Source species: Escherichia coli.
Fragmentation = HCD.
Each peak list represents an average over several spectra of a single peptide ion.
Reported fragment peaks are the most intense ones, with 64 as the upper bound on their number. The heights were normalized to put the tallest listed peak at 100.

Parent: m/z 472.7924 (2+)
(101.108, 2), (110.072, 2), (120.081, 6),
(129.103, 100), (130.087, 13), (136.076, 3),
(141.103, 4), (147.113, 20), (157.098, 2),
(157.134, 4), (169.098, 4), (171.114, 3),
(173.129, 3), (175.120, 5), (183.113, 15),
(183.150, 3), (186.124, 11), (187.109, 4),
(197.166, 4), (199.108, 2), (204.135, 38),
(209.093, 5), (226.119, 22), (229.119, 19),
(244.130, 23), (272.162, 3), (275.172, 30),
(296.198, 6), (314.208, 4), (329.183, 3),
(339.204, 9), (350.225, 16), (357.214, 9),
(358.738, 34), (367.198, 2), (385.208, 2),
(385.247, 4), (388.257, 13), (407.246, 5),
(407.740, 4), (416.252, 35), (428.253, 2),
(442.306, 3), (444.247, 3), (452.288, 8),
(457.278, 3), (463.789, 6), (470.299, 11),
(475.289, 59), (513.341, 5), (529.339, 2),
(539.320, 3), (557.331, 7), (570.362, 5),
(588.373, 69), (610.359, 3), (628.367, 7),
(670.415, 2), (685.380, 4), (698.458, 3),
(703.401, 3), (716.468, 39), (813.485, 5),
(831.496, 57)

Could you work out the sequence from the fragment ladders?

Given a precursor m/z of 472.7924 and a charge of 2+, the neutral mass equals 943.570 Da.

Stepping through the y ions from the C-terminus, beginning from water plus a proton (19.018):
y1 147.113: +128.095 = K
y2 204.135: +57.022 = G
y3 275.172: +71.037 = A
y4 388.257: +113.085 = L/I
y5 475.289: +87.032 = S
y6 588.373: +113.084 = L/I
y7 716.468: +128.095 = K
y8 831.496: +115.028 = D
What remains between the final y ion and the whole peptide (MH+)? 113.08 = L/I

b series | from N-terminus | start H+ (1.007):
b2 229.119: +228.112 = a gap, perhaps D + L/I, or E + V, or M + P
b3 357.214: +128.095 = K
b4 470.299: +113.085 = L/I
b5 557.331: +87.032 = S
b6 670.415: +113.084 = L/I
Remainder from the last b ion to MH+ minus water: 256.15 = a gap, perhaps K + Q

Assigned peptide IDKLSLAGK, theoretical mass 943.570 Da. Caveat: nothing in these steps tells L from I.

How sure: 99%
Peak identities: y1 (147.113), y2 (204.135), y3 (275.172), y4 (388.257), y5 (475.289), y6 (588.373), y7 (716.468), y7 2+ (358.738), y8 (831.496), y8 2+ (416.252), b2 (229.119), b3 (357.214), b4 (470.299), b5 (557.331), b6 (670.415), y1-H2O (129.103), y1-NH3 (130.087), y2-H2O (186.124), y2-NH3 (187.109), y5-H2O (457.278), y6-H2O (570.362), y7-H2O (698.458), y7-NH3 2+ (350.225), y8-H2O (813.485), y8-H2O 2+ (407.246), y8-NH3 2+ (407.740), b3-H2O (339.204), b4-H2O (452.288), b5-H2O (539.320), a4 (442.306), a5 (529.339), prec-H2O 2+ (463.789), internal-DK (244.130), internal-SLA (272.162), internal-LSL-H2O (296.198), internal-LSL (314.208), internal-SLAG (329.183), internal-LSLA (385.247), internal-DKLS (444.247), K immonium (101.108)